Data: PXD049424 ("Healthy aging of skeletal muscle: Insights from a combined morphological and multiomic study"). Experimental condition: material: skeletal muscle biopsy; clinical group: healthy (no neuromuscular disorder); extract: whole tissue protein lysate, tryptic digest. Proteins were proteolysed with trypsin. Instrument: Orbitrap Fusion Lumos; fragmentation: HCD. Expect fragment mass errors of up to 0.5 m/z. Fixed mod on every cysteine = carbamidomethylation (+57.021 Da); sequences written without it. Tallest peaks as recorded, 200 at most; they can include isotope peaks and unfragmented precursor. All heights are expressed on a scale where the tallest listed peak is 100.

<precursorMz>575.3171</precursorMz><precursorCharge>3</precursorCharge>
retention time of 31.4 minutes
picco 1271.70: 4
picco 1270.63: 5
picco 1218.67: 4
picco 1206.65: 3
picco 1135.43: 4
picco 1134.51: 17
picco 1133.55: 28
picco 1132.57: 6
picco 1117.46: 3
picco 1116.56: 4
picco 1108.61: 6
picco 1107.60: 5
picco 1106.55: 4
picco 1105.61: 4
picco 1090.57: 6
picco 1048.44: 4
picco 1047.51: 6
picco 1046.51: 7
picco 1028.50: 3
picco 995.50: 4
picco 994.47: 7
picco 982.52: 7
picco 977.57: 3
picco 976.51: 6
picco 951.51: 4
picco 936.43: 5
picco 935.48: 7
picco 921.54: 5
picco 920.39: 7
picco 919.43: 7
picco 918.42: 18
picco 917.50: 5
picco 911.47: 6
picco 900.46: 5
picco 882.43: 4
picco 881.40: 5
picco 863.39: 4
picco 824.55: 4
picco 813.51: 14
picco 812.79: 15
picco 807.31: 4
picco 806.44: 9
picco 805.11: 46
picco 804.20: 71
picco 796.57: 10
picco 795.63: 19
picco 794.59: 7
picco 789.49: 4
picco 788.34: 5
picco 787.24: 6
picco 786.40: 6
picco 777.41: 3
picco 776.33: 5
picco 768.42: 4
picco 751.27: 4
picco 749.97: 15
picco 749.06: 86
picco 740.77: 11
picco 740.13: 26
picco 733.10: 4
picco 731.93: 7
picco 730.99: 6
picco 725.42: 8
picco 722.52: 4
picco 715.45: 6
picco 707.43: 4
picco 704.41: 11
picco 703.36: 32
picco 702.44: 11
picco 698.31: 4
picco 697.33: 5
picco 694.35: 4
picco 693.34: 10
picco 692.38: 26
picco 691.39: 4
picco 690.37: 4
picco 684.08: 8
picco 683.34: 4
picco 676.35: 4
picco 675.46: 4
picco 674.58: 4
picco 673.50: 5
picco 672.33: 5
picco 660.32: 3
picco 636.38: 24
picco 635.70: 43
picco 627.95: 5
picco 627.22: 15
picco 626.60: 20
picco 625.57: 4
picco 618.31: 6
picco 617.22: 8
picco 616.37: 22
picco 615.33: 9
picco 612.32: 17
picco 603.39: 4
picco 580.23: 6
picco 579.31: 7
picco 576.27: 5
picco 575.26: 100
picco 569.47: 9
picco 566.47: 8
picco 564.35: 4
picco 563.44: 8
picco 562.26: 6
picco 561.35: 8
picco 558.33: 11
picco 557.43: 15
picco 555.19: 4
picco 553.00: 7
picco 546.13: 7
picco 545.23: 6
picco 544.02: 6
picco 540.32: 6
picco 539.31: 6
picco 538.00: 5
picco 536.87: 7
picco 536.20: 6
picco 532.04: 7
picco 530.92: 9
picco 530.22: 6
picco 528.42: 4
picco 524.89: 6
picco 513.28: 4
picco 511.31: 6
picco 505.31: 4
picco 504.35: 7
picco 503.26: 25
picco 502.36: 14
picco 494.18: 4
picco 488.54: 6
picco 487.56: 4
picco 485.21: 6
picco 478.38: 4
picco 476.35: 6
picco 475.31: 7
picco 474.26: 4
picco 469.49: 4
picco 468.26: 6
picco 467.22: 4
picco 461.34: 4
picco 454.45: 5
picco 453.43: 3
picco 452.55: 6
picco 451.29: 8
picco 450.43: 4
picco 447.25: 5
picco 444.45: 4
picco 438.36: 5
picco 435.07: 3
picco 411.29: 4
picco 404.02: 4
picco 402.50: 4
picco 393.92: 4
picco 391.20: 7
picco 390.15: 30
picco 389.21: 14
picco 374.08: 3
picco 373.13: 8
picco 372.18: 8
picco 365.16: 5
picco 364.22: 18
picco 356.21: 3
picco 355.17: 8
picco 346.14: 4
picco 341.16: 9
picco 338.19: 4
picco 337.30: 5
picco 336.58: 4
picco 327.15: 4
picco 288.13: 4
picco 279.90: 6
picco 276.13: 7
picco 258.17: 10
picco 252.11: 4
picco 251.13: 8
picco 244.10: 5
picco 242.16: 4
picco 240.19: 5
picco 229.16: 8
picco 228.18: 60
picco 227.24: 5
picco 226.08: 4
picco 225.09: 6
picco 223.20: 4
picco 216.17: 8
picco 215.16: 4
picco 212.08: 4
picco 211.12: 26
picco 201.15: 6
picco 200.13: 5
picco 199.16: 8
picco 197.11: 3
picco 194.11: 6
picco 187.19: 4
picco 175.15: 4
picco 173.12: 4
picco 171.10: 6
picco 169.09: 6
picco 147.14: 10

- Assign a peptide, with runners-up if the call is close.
  * VQLLHSQNTSLINT[Formyl]K | probable, 90%

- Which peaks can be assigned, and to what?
  147.14 -> y1, 211.12 -> b2-NH3, 228.18 -> b2, 276.13 -> y2, 341.16 -> b3, 372.18 -> y3-H2O, 373.13 -> y3-NH3, 390.15 -> y3, 391.20 -> y3 13C, 502.36 -> b9-H2O(2+), 503.26 -> y4, 504.35 -> y4 13C, 569.47 -> prec-H2O(3+), 616.37 -> y5, 617.22 -> y5 13C, 635.70 -> y11(2+), 692.38 -> y12(2+), 703.36 -> y6, 704.41 -> y6 13C, 749.06 -> y13(2+), 806.44 -> b7, 807.31 -> b7 13C, 812.79 -> y14(2+), 918.42 -> y8, 919.43 -> y8 13C, 920.39 -> b8, 921.54 -> b8 13C, 1046.51 -> y9, 1108.61 -> b10, 1133.55 -> y10, 1134.51 -> y10 13C, 1270.63 -> y11, 1271.70 -> y11 13C

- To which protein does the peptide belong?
  Myosin-13 (MYH13, Q9UKX3), residues 1717 to 1731.

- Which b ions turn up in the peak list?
  b2, b3, b7, b8 and b10.